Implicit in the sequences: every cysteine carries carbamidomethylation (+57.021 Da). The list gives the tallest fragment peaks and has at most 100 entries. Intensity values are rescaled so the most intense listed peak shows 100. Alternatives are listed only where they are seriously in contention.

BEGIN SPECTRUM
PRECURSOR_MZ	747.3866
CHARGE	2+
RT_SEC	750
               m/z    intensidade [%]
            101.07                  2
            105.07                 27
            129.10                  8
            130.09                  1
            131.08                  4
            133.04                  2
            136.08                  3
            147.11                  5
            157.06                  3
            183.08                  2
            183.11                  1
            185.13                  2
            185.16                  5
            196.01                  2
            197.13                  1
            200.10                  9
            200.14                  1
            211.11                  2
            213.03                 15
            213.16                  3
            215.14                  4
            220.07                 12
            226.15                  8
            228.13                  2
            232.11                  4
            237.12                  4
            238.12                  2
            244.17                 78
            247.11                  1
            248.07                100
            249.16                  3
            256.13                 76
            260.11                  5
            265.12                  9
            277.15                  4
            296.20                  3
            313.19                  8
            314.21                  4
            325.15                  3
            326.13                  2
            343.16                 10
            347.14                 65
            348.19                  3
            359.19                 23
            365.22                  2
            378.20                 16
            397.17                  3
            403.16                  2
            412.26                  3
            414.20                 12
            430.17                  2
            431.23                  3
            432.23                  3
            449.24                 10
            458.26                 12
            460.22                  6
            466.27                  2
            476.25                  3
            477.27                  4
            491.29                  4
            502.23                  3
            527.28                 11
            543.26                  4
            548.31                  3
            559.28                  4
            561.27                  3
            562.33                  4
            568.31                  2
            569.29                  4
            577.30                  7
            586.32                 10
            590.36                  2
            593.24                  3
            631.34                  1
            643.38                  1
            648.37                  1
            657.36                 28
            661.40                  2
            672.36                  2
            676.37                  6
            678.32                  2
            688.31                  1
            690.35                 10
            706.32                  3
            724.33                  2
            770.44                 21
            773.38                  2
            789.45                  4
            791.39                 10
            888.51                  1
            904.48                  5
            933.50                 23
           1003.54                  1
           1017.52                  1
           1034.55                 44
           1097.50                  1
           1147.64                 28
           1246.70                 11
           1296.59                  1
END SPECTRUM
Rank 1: SCVITYLAQVDPK
Assignment confidence: 0.99
Competing matches: -
Precursor mass error: -0.6 ppm
Peak identities:
b2	248.07
y2	244.17
b3	347.14
y9	1034.55
y10	1147.64
y6	657.36
y3	359.19
y8	933.50
y7	770.44
ITY internal	378.20
AQVD internal	414.20
y4	458.26
a2	220.07
y11	1246.70
TYLA internal	449.24
y5	586.32
QVD internal	343.16
AQ internal	200.10
TY internal	265.12
y2-H2O	226.15
LAQ internal	313.19
y1-H2O	129.10
b4	460.22
CV internal	260.11
y1	147.11
VI-CO internal	185.16
YL internal	277.15
CV-CO internal	232.11
IT internal	215.14
TY-CO internal	237.12
VITY internal	477.27
ITYL internal	491.29
VIT internal	314.21
y5-NH3	569.29
b5-H2O	543.26
imm. Y	136.08
b6-H2O	706.32
YLAQ internal	476.25
YLA internal	348.19
VI internal	213.16
VIT-H2O internal	296.20
a4	432.23
b5	561.27
LAQV internal	412.26
YL-CO internal	249.16
y5-H2O	568.31
QV internal	228.13
imm. C(cam)	133.04
LA internal	185.13
b6	724.33
imm. Q	101.07
y1-NH3	130.09
IT-H2O internal	197.13
TY-H2O internal	247.11
y9-NH3	1017.52

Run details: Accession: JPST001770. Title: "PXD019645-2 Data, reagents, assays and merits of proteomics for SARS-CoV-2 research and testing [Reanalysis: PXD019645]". The peptides come from proteins digested with trypsin. The experiment used Orbitrap Fusion Lumos as its mass spectrometer.